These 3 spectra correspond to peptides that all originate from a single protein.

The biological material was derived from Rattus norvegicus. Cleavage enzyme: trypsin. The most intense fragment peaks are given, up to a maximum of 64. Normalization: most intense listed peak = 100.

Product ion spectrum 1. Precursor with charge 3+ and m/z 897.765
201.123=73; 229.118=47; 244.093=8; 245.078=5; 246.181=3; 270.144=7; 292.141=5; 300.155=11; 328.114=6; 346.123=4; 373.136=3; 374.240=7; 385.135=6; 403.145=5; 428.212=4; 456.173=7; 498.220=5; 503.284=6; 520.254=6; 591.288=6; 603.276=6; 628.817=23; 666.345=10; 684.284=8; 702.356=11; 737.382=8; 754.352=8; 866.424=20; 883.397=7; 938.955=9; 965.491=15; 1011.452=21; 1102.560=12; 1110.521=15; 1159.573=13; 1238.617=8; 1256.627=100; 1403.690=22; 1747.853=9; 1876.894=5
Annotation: 246.181 y2 +VK; 374.240 y4 +GA; 503.284 y5 +E; 666.345 y6 +Y; 737.382 y7 +A; 866.424 y8 +E; 965.491 y9 +V; 1102.560 y10 +H; 1159.573 y11 +G; 1256.627 y12 +P; 628.817 y12^2; 1403.690 y13 +F; 702.356 y13^2; 1747.853 y17; 1876.894 y18 +E; 938.955 y18^2; 229.118 b2 +DL; 300.155 b3 +A; 1238.617 y12-H2O; 684.284 b7-H2O; 201.123 a2; 244.093 int AGD; 245.078 int DE; 292.141 int PGH; 328.114 int DET-H2O; 346.123 int DET; 373.136 int AGDE; 403.145 int GDET; 520.254 int PGHVE; 591.288 int PGHVEA
Candidate sequences:
1. DLAGDETIEGSSLFPGHVEAYEGAVK (confidence 0.99)

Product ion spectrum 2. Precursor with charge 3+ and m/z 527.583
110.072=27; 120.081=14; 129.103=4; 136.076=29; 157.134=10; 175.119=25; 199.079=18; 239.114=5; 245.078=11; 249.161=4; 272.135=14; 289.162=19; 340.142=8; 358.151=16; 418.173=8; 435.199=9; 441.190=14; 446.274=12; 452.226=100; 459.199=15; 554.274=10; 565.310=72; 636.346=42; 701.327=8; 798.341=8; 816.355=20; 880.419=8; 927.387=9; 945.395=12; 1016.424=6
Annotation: 175.119 y1 +R; 289.162 y2 +N; 452.226 y3 +Y; 565.310 y4 +L; 636.346 y5 +A; 880.419 y7 +DE; 358.151 b3 +GYH; 459.199 b4 +T; 701.327 b6 +IE; 816.355 b7 +D; 945.395 b8 +E; 1016.424 b9 +A; 272.135 y2-NH3; 435.199 y3-NH3; 340.142 b3-H2O; 441.190 b4-H2O; 554.274 b5-H2O; 798.341 b7-H2O; 927.387 b8-H2O; 239.114 int HT; 245.078 int ED; 110.072 immonium H; 136.076 immonium Y
Candidate sequences:
1. GYHTIEDEALYNR (confidence 0.99)

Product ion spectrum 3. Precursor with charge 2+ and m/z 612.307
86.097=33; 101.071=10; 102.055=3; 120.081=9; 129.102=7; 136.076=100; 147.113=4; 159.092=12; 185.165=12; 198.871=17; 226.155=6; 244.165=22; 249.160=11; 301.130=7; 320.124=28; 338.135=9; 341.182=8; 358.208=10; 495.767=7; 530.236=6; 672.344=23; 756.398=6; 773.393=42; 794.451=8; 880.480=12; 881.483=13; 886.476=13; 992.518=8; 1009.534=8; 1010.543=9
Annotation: 147.113 y1 +K; 244.165 y2 +P; 358.208 y3 +N; 672.344 y6 +GAW; 773.393 y7 +T; 886.476 y8 +L; 338.135 b3 +SSY; 129.102 y1-H2O; 226.155 y2-H2O; 341.182 y3-NH3; 320.124 b3-H2O; 301.130 int WN; 86.097 immonium L/I; 136.076 immonium Y; 159.092 immonium W
Candidate sequences:
1. SSYLTGAWNPK (confidence 0.99)

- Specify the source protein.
  Adenosine deaminase (Ada, Q920P6).

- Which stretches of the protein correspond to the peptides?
  DLAGDETIEGSSLFPGHVEAYEGAVK (181-206), GYHTIEDEALYNR (239-251), SSYLTGAWNPK (265-275).

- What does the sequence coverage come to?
  14% (50 of 352 residues).